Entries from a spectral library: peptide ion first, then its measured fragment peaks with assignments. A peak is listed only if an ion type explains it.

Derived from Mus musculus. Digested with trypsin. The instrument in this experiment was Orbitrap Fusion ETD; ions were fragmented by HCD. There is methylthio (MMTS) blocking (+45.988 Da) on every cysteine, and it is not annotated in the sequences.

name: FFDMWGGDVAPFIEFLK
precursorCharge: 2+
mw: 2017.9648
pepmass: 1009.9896
mz: [120.081, 129.102, 130.086, 147.112, 159.092, 217.134, 230.077, 243.135, 245.130, 260.197, 263.102, 267.149, 295.145, 358.215, 407.265, 410.172, 487.255, 536.309, 634.321, 649.391, 699.298, 727.295, 784.305, 893.513, 964.552, 1063.613, 1235.659, 1292.689, 1478.764]
height: [0.67, 0.08, 0.06, 0.14, 0.18, 0.07, 0.06, 0.08, 0.11, 0.07, 0.07, 0.26, 0.18, 0.09, 0.13, 1.00, 0.16, 0.16, 0.13, 0.08, 0.08, 0.10, 0.06, 0.61, 0.31, 0.14, 0.20, 0.66, 0.21]
ion: ["imm F", "y1-H2O", "y1-NH3", "y1", "imm W", "int. PF-CO", "int. GGD", "int. IE", "int. PF", "y2", "int. FD", "a2", "b2", "int. PFI", "y3", "b3", "int. PFIE", "y4", "int. PFIEF", "y5", "a5", "b5", "b6", "y7", "y8", "y9", "y11", "y12", "y13"]
ID confidence: confident, 99%